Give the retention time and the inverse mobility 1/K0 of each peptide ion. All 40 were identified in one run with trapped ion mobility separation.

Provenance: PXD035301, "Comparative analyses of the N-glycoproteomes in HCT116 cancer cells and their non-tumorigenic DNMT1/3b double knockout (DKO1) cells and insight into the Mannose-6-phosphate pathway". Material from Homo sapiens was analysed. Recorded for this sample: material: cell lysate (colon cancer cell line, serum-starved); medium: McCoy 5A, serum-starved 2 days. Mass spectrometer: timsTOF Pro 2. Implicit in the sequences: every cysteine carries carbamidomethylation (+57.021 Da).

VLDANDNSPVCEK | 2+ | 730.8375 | 15.9 min | 1.013
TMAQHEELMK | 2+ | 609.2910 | 10.5 min | 0.948
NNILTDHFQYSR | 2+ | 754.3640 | 25.1 min | 1.039
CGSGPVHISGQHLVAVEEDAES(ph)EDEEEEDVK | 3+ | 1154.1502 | 29.1 min | 1.074
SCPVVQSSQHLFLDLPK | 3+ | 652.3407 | 35.8 min | 0.931
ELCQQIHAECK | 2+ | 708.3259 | 11.3 min | 1.015
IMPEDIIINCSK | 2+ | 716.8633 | 34.6 min | 0.998
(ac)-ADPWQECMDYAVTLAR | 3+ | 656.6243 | 49.5 min | 0.899
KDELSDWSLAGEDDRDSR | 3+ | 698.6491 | 24.5 min | 0.969
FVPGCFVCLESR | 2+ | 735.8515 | 35.5 min | 1.017
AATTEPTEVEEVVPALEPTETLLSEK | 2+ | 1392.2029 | 47.3 min | 1.428
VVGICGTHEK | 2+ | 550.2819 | 7.8 min | 0.920
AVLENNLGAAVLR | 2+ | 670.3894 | 32.1 min | 0.979
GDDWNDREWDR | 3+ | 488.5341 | 18.8 min | 0.745
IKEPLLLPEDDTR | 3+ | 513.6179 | 27.3 min | 0.768
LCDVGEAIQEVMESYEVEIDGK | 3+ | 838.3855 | 51.7 min | 1.045
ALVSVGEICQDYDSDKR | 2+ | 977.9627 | 27.5 min | 1.212
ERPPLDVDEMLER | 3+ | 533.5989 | 32.1 min | 0.775
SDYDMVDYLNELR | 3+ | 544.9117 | 44.3 min | 0.847
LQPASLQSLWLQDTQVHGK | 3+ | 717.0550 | 37.6 min | 0.933
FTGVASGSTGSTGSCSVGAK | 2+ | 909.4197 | 15.8 min | 1.125
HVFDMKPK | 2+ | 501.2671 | 9.7 min | 0.881
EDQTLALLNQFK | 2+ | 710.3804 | 40.6 min | 1.017
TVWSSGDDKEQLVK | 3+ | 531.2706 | 19.6 min | 0.820
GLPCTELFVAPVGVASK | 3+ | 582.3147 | 41.9 min | 0.885
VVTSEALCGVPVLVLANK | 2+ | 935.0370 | 44.2 min | 1.156
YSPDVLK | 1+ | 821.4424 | 21.3 min | 1.081
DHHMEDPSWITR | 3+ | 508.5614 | 20.0 min | 0.793
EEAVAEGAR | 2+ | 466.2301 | 3.1 min | 0.822
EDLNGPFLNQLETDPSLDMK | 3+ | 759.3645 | 44.6 min | 0.928
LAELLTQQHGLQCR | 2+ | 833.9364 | 23.4 min | 1.108
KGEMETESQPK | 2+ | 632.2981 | 2.2 min | 0.909
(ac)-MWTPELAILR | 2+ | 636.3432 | 51.9 min | 0.984
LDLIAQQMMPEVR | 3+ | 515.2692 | 40.0 min | 0.840
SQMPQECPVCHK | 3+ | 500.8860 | 10.0 min | 0.745
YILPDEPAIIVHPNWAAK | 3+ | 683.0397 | 41.0 min | 1.004
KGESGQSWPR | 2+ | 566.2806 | 6.1 min | 0.887
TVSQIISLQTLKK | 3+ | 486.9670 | 28.0 min | 0.829
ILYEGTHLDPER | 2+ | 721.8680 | 21.3 min | 1.033
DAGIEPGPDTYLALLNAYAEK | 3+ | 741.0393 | 50.4 min | 0.980